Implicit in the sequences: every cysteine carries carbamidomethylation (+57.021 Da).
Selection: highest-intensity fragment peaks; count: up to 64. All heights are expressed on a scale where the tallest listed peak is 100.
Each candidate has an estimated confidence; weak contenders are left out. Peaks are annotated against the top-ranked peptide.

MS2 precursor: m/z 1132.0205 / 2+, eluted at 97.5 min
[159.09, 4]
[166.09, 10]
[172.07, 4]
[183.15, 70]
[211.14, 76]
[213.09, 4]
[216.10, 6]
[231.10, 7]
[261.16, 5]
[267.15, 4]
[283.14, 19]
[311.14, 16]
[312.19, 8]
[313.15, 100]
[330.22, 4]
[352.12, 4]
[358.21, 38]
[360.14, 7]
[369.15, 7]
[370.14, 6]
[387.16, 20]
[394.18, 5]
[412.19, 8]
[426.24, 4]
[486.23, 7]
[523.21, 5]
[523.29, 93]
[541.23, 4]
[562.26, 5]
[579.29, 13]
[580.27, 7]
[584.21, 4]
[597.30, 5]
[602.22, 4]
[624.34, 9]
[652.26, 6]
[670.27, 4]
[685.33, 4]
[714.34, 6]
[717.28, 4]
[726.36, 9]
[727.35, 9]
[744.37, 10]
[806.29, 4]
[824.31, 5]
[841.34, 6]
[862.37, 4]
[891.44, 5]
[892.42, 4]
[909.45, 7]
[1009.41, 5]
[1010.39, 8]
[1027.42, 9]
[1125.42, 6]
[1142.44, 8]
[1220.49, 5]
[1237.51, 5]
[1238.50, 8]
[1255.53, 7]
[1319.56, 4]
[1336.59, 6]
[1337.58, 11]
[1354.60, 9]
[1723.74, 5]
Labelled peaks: y1 = 166.09, y2 = 313.15, y3 = 426.24, y4 = 523.29, y5 = 624.34, y8 = 909.45, b2 = 311.14, b3 = 412.19, b4 = 541.23, b5 = 670.27, b7 = 841.34, b8 = 1027.42, b9 = 1142.44, b10 = 1255.53, b11 = 1354.60, y8-H2O = 891.44, y8-NH3 = 892.42, b3-H2O = 394.18, b4-H2O = 523.21, b5-H2O = 652.26, b7-NH3 = 824.31, b8-H2O = 1009.41, b8-NH3 = 1010.39, b9-NH3 = 1125.42, b10-H2O = 1237.51, b10-NH3 = 1238.50, b11-H2O = 1336.59, b11-NH3 = 1337.58, b15-NH3 = 1723.74, a2 = 283.14, internal-GN = 172.07, internal-PI-CO = 183.15, internal-PI = 211.14, internal-TE-H2O = 213.09, internal-NT = 216.10, internal-TE = 231.10, internal-IF = 261.16, internal-TPI = 312.19, internal-PIF = 358.21, internal-TEE = 360.14, internal-GNNT = 387.16, imm(W) = 159.09
Plausible peptides: {"FYTEEGNWDLVGNNTPIFF": "very high"}
Chemical formula: C107H143N23O32
Theoretical neutral mass: 2262.0269 Da
Precursor mass error: -0.2 ppm
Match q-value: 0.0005
Measured neutral mass: 2262.026 Da
Termini: one end was not made by the enzyme
Residues the ladder does not order: F1-Y2, G6-N7, G12-N14

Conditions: Sample: Porites lobata. Coral host S9 fraction in 6 M urea, centrifuged to remove zooxanthellae; reduced, alkylated, trypsin-digested; nanoLC C18 (5-35% acetonitrile, 90 min) on Q Exactive, top-20 DDA, triplicate injections, QC every 5th injection. Sample conditions: material: coral fragment; extract: host S9 post-mitochondrial protein fraction, tryptic digest. Digestion: trypsin. The instrument in this experiment was Q Exactive; ions were fragmented by HCD.